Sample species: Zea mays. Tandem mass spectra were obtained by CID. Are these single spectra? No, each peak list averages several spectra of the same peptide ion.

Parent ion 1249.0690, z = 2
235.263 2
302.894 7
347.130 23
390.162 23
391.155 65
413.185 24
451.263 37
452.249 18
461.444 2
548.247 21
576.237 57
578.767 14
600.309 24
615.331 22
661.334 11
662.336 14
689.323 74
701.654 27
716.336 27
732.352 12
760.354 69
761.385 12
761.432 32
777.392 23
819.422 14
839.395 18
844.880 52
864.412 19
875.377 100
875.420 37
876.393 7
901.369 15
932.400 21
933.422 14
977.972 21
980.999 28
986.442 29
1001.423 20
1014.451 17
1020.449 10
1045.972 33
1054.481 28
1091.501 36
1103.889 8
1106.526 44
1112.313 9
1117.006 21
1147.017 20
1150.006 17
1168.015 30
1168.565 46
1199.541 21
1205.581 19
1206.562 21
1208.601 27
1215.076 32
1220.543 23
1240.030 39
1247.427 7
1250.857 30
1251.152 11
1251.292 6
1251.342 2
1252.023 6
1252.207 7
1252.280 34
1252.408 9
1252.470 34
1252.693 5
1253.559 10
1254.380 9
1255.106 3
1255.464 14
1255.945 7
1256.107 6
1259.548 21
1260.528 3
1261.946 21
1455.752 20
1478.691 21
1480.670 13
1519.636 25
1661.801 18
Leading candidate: YPEWIADGSTGDVGANSYYLYR
Conf.: very strong
Modifications: none; Chemical formula: C114H157N27O37; Monoisotopic mass: 2496.1234 Da; Cleavages seen: 13 of 21; Stretches of unproven order: Y1-E3, T10-D12, G14-A15, L20-R22
Labelled peaks: 390.16 b3, 451.26 y3, 548.25 a4, 576.24 b4, 661.33 a5, 689.32 b5, 760.35 b6, 777.39 y5, 864.41 y6, 875.38 b7, 876.39 b7 M+1, 932.40 b8, 1001.42 b9-18, 1045.97 y19-17^2, 1054.48 y19^2, 1106.53 y9, 1205.58 y10, 1240.03 p-18^2, 1478.69 y13, 1519.64 b15